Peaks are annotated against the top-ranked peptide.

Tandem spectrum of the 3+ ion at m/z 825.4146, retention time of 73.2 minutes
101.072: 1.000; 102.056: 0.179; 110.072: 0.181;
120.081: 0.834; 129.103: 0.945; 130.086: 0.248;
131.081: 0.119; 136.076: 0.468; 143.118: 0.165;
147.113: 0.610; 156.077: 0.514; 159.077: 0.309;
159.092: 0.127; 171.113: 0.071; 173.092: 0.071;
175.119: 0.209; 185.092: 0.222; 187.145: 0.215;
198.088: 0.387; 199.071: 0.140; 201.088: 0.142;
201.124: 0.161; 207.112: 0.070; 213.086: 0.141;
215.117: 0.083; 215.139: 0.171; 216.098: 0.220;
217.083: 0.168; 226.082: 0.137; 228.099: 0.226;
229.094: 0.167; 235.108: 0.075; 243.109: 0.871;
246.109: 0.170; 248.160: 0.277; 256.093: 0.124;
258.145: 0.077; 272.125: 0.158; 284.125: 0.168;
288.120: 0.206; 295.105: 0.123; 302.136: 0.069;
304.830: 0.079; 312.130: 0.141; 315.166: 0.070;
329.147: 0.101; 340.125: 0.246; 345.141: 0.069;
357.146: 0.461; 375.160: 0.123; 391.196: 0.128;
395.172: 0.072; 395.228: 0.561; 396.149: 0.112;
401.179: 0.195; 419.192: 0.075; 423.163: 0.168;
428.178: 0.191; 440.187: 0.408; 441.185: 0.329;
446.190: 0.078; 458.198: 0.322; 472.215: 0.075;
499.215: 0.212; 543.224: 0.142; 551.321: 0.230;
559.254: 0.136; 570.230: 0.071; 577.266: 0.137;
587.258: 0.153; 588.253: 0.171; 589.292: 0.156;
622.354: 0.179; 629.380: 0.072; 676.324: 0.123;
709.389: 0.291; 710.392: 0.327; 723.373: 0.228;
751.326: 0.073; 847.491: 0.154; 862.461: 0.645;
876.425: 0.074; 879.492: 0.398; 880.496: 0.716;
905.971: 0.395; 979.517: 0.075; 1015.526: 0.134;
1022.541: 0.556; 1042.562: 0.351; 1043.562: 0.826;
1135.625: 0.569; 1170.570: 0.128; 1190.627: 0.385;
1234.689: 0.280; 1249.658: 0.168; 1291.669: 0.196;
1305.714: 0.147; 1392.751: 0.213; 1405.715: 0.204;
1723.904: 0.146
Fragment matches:
* 147.113 = y1 +K
* 1022.541 = y9
* 1135.625 = y10 +I
* 1234.689 = y11 +V
* 1305.714 = y12 +A
* 1392.751 = y13 +S
* 1723.904 = y16 +PSF
* 862.461 = y16++
* 905.971 = y17++ +S
* 979.517 = y18++ +F
* 159.077 = b2 +TG
* 246.109 = b3 +S
* 446.190 = b5 +EA
* 751.326 = b8 +AFS
* 129.103 = y1-H2O
* 130.086 = y1-NH3
* 228.099 = b3-H2O
* 357.146 = b4-H2O
* 428.178 = b5-H2O
* 499.215 = b6-H2O
* 131.081 = a2
* 258.145 = SAV internal
* 272.125 = EAA internal
* 288.120 = SEA internal
* 345.141 = GSEA internal
* 419.192 = EAAF internal
* 102.056 = imm(E)
* 120.081 = imm(F)
Candidates, best first: {"TGSEAAFSPSFSAVISTSEKETIK": "99%"}
Modifications: none
Elemental formula: C108H172N26O40
Monoisotopic mass: 2473.2224 Da
Precursor mass error: -0.2 ppm
Protein: Inositol polyphosphate 1-phosphatase (INPP1, P49441)
Measured neutral mass: 2473.222 Da
Order not shown by the fragments: T1-G2, E4-A5, P9-F11, S16-I23

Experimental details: Material from Homo sapiens was analysed. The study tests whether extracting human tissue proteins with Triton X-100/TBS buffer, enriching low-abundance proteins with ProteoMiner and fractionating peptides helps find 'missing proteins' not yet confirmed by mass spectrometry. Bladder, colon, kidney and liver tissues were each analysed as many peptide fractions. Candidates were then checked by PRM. Fragmentation: HCD.